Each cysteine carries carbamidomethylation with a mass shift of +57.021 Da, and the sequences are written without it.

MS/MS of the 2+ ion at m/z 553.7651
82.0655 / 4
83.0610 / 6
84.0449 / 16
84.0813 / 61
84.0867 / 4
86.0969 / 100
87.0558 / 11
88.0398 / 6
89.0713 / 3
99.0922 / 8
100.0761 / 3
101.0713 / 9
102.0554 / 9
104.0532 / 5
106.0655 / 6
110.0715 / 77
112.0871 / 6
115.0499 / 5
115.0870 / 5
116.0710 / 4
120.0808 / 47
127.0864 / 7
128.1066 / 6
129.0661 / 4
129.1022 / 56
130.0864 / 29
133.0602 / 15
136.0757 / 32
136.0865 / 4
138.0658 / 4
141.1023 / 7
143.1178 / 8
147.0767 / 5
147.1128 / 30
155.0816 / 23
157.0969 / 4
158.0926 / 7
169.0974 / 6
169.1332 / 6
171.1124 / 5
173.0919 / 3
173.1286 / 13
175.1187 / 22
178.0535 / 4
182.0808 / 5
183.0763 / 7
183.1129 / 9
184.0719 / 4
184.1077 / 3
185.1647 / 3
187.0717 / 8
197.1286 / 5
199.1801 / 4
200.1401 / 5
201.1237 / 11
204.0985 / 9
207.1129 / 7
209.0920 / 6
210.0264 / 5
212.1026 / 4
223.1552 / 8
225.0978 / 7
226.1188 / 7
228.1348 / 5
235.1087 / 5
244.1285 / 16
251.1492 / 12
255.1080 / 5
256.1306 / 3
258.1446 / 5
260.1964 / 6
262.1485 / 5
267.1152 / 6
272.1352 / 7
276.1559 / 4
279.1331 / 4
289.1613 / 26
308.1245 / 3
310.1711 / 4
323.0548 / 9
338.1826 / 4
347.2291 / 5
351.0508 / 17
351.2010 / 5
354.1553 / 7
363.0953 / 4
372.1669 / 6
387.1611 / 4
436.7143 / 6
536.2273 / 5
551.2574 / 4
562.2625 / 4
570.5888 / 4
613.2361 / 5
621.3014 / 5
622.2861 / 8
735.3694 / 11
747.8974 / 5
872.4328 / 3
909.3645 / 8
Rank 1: FSHLCDSLK
Confidence: 90%
Next best: nothing close
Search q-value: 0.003
Protein: carbamoyl-phosphate synthase (ammonia) (PF3D7_1308200, Q8IEN3)
Taxon: Plasmodium falciparum
Peak identities:
Imm-K-NH3 84.0813
Imm-L/I 86.0969
Imm-D 88.0398
Imm-H 110.0715
Imm-F 120.0808
y1-H2O 129.1022
y1-NH3 130.0864
y1 147.1128
a2 207.1129
b2 235.1087
y2 260.1964
SHL internal 338.1826
y3 347.2291
b3-H2O 354.1553
CDS internal 363.0953
b3 372.1669
y7²⁺ 436.7143
y5 622.2861
y6 735.3694
y7 872.4328

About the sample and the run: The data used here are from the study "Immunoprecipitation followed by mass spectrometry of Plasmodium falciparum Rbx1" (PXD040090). Sample from Plasmodium falciparum 3D7. Sample details: genotype: episomal PfRbx1-myc expression; treatment: Myc-Trap immunoprecipitation; extract: anti-Myc immunoprecipitate eluate. The proteins had been digested by trypsin. Recorded with HCD fragmentation (instrument: Q Exactive HF).